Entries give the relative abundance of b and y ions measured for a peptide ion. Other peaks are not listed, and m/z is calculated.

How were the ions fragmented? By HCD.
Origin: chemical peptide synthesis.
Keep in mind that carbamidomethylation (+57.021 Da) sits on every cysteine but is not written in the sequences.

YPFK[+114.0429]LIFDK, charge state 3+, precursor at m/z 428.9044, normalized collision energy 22
#1 147.113	12 = y1
#2 205.108	3 = y3^2+
#3 261.123	10 = b2
#4 261.650	10 = y4^2+
#5 262.140	14 = y2
#6 318.192	2 = y5^2+
#7 325.668	11 = b4^2+
#8 382.211	20 = b5^2+
#9 408.192	3 = b3
#10 409.208	100 = y3
#11 438.753	10 = b6^2+
#12 439.261	10 = y6^2+
#13 512.795	25 = y7^2+
#14 522.292	58 = y4
#15 561.321	71 = y8^2+
#16 569.800	1 = b8^2+
#17 635.376	21 = y5
#18 650.330	9 = b4
#19 763.414	23 = b5
#20 876.498	3 = b6
#21 877.514	3 = y6
#22 1024.583	2 = y7

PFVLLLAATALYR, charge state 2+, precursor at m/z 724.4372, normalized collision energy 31
#1 175.119	32 = y1
#2 245.128	100 = b2
#3 344.197	94 = b3
#4 451.266	5 = y3
#5 457.281	56 = b4
#6 522.303	10 = y4
#7 570.365	26 = b5
#8 623.351	18 = y5
#9 683.449	8 = b6
#10 694.388	42 = y6
#11 754.486	3 = b7
#12 765.425	87 = y7
#13 825.523	1 = b8
#14 878.509	98 = y8
#15 991.594	61 = y9
#16 1104.678	50 = y10
#17 1203.746	27 = y11
#18 1350.814	4 = y12

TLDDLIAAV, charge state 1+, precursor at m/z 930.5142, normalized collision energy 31
#1 189.123	8 = y2
#2 215.139	39 = b2
#3 330.166	37 = b3
#4 445.193	100 = b4
#5 558.277	79 = b5
#6 671.361	20 = b6
#7 742.398	14 = b7
#8 813.435	9 = b8

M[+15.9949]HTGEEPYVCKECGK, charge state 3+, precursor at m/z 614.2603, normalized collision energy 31
#1 147.113	16 = y1
#2 204.134	16 = y2
#3 285.102	54 = b2
#4 311.155	4 = y5^2+
#5 351.132	9 = b6^2+
#6 364.165	29 = y3
#7 386.149	9 = b3
#8 391.170	21 = y6^2+
#9 399.658	27 = b7^2+
#10 440.704	21 = y7^2+
#11 443.171	4 = b4
#12 481.190	7 = b8^2+
#13 493.208	30 = y4
#14 522.236	4 = y8^2+
#15 570.762	80 = y9^2+
#16 572.213	21 = b5
#17 621.302	25 = y5
#18 635.284	4 = y10^2+
#19 699.805	4 = y11^2+
#20 701.256	80 = b6
#21 728.316	27 = y12^2+
#22 739.308	4 = b12^2+
#23 778.840	54 = y13^2+
#24 781.333	100 = y6
#25 798.309	7 = b7
#26 847.369	11 = y14^2+
#27 880.402	66 = y7
#28 961.372	25 = b8
#29 1043.465	18 = y8
#30 1060.440	5 = b9
#31 1140.518	25 = y9

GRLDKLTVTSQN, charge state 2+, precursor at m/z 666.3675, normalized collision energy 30
#1 133.061	29 = y1
#2 261.119	67 = y2
#3 348.151	37 = y3
#4 442.241	26 = b4
#5 449.199	45 = y4
#6 492.795	21 = b9^2+
#7 536.311	32 = b10^2+
#8 600.341	97 = b11^2+
#9 683.420	33 = b6
#10 784.468	28 = b7
#11 883.536	100 = b8
#12 984.584	49 = b9
#13 1071.616	44 = b10

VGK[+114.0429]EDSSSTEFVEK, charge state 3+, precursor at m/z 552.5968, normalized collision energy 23
#1 147.113	22 = y1
#2 276.155	16 = y2
#3 365.672	20 = b6^2+
#4 375.224	14 = y3
#5 376.695	29 = y6^2+
#6 409.188	10 = b7^2+
#7 420.211	24 = y7^2+
#8 452.704	12 = b8^2+
#9 522.292	45 = y4
#10 528.278	12 = b4
#11 643.305	19 = b5
#12 651.335	56 = y5
#13 730.337	22 = b6
#14 750.347	21 = y12^2+
#15 752.383	89 = y6
#16 778.857	65 = y13^2+
#17 817.369	25 = b7
#18 839.415	100 = y7
#19 904.401	10 = b8
#20 926.447	35 = y8

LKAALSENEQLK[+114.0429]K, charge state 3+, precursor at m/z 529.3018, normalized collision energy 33
#1 147.113	56 = y1
#2 242.186	63 = b2
#3 313.223	19 = b3
#4 384.261	28 = b4
#5 389.251	94 = y2
#6 478.756	14 = b9^2+
#7 497.345	40 = b5
#8 502.335	100 = y3
#9 545.280	11 = y8^2+
#10 584.377	23 = b6
#11 601.822	9 = y9^2+
#12 630.393	57 = y4
#13 637.341	11 = y10^2+
#14 672.859	12 = y11^2+
#15 713.419	30 = b7
#16 736.907	36 = y12^2+
#17 759.436	58 = y5
#18 827.462	38 = b8
#19 873.479	46 = y6
#20 956.505	27 = b9
#21 1002.521	16 = y7
#22 1084.563	16 = b10
#23 1089.553	40 = y8

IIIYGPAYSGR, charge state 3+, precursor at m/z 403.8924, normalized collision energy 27
#1 175.119	14 = y1
#2 227.175	60 = b2
#3 319.172	15 = y3
#4 325.666	64 = y6^2+
#5 340.259	8 = b3
#6 354.177	14 = y7^2+
#7 435.709	9 = y8^2+
#8 482.236	100 = y4
#9 503.323	6 = b4
#10 553.273	59 = y5
#11 560.344	43 = b5
#12 650.326	17 = y6
#13 707.347	73 = y7
#14 870.410	27 = y8

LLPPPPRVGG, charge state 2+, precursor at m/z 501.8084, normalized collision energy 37
#1 227.175	5 = b2
#2 243.145	1 = y5^2+
#3 291.672	35 = y6^2+
#4 340.198	92 = y7^2+
#5 388.230	2 = y4
#6 388.724	42 = y8^2+
#7 485.283	23 = y5
#8 582.336	100 = y6
#9 679.389	78 = y7
#10 776.441	39 = y8

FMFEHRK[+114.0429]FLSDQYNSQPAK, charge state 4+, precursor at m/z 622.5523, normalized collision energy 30
#1 147.113	24 = y1
#2 218.150	11 = y2
#3 279.116	12 = b2
#4 315.203	90 = y3
#5 518.250	8 = b11^3+
#6 530.293	46 = y5
#7 547.274	3 = y13^3+
#8 560.937	3 = b12^3+
#9 619.300	8 = b8^2+
#10 644.336	79 = y6
#11 675.842	17 = b9^2+
#12 682.316	4 = b15^3+
#13 692.286	4 = b5
#14 719.358	12 = b10^2+
#15 776.872	71 = b11^2+
#16 807.400	27 = y7
#17 820.407	4 = y13^2+
#18 840.901	100 = b12^2+
#19 922.433	19 = b13^2+
#20 979.454	8 = b14^2+

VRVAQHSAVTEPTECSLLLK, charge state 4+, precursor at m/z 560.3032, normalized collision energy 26
#1 147.113	13 = y1
#2 260.197	10 = y2
#3 346.204	7 = b6^2+
#4 367.217	7 = y6^2+
#5 373.281	7 = y3
#6 389.720	10 = b7^2+
#7 425.238	11 = b8^2+
#8 459.581	9 = b13^3+
#9 474.772	20 = b9^2+
#10 486.365	1 = y4
#11 525.296	17 = b10^2+
#12 530.789	36 = y9^2+
#13 554.341	4 = b5
#14 573.397	16 = y5
#15 589.817	100 = b11^2+
#16 638.344	6 = b12^2+
#17 688.868	10 = b13^2+
#18 691.400	4 = b6
#19 733.428	41 = y6
#20 753.389	6 = b14^2+
#21 862.470	34 = y7
#22 876.920	1 = b16^2+
#23 933.462	1 = b17^2+
#24 948.537	4 = b9
#25 963.518	11 = y8
#26 1060.571	6 = y9